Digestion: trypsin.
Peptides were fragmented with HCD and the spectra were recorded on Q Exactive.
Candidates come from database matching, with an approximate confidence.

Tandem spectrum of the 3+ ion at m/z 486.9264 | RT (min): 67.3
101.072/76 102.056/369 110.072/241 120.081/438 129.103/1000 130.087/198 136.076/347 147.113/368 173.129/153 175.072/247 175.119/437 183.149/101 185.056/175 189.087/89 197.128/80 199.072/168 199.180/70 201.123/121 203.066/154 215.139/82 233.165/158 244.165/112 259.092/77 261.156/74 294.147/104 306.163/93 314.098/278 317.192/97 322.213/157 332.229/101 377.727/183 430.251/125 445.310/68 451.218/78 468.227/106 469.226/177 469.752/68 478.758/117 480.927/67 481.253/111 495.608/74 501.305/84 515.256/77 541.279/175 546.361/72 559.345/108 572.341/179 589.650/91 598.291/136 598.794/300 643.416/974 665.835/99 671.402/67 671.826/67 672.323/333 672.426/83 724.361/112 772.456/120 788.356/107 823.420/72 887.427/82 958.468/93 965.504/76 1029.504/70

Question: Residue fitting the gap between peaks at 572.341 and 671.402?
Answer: The spacing comes out at 99.061. That corresponds to valine (V), residue mass 99.068.

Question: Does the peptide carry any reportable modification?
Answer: Yes, specifically oxidation on M12.

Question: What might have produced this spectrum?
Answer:
#1 KTSIAAVEDHIM[+15.9949]K [99%]

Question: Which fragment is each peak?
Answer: 102.056 E immonium, 110.072 H immonium, 129.103 y1-18, 130.087 y1-17, 147.113 y1, 294.147 y2, 480.927 precursor-18^3, 481.253 precursor-17^3, 501.305 b5, 515.256 y9^2, 572.341 b6, 643.416 a7, 665.835 y12^2, 671.402 b7, 724.361 y6-64, 788.356 y6, 887.427 y7, 958.468 y8, 965.504 y9-64, 1029.504 y9

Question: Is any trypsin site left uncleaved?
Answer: 1 in total, after K1.

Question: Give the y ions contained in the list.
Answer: y1, y2, y6, y7, y8, y9 and y12.